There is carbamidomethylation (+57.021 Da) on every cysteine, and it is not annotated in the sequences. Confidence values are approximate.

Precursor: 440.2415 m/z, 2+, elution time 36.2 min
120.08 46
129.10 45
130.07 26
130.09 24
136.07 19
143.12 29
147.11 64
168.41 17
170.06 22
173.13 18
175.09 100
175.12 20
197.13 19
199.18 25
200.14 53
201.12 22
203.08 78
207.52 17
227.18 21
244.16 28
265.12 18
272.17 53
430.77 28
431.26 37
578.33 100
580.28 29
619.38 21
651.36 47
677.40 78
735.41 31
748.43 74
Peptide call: MAVFGNIK [99%]
Monoisotopic mass: 878.4684 Da
Precursor error: +0.0 ppm
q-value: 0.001
From protein: Probable V-type proton ATPase subunit H 1 (vha-18, Q20666)
Position in protein: 143-150
Protein's organism: Caenorhabditis elegans
Residues whose order the peaks leave open: G5-I7
Fragment ions:
Imm-F: 120.08
y1-H2O: 129.10
y1-NH3: 130.09
y1: 147.11
a2: 175.09
b2: 203.08
y4: 431.26
y5: 578.33
y6: 677.40
y7: 748.43

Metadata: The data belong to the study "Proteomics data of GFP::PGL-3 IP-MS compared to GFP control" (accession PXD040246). Sample organism: Caenorhabditis elegans. Immunoprecipitation-mass spectrometry was used to identify protein components of PGL granules in heat-stressed Caenorhabditis elegans embryos. GFP::PGL-3 was pulled down with GFP-Trap beads from extracts of embryos grown at 26 °C and compared with a GFP-only control pull-down. Recorded for this sample: material: embryos; treatment: heat stress (26 °C); extract: GFP-Trap immunoprecipitation. Protease used: trypsin. Setup: Orbitrap Exploris 480, HCD.